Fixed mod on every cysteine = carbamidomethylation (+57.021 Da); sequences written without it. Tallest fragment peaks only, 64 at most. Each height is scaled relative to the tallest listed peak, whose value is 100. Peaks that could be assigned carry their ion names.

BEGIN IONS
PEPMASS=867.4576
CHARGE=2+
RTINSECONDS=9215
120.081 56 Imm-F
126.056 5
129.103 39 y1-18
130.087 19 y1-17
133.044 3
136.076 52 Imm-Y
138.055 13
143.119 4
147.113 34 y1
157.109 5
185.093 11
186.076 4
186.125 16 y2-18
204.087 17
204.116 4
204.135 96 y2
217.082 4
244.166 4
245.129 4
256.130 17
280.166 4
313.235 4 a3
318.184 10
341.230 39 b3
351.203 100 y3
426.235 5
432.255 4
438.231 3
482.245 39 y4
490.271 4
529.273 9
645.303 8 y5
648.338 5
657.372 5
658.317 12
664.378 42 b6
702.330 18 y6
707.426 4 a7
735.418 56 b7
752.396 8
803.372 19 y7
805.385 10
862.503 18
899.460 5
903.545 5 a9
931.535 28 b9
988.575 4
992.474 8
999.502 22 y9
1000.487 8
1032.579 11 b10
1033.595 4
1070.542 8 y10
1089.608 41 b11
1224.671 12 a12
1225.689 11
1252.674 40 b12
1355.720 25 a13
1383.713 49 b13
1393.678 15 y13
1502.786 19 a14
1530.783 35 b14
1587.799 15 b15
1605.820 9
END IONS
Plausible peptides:
- RIAPPEAPVTGYMFGK: very high
Chemical formula: C80H124N20O21S
Calculated mass: 1732.8971 Da
Intensity explained: 80%
Bond coverage: 10 of 15
From protein: Poly [ADP-ribose] polymerase 1 (PARP1, P09874)
Protein positions: 878-893
Order not shown by the fragments: R1-A3, P4-E6, P8-V9

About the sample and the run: The origin of the sample is Homo sapiens. Sample details: strain: HEK293T; material: cells; method: Q Exactive, data-dependent MS/MS. Fragmentation by HCD.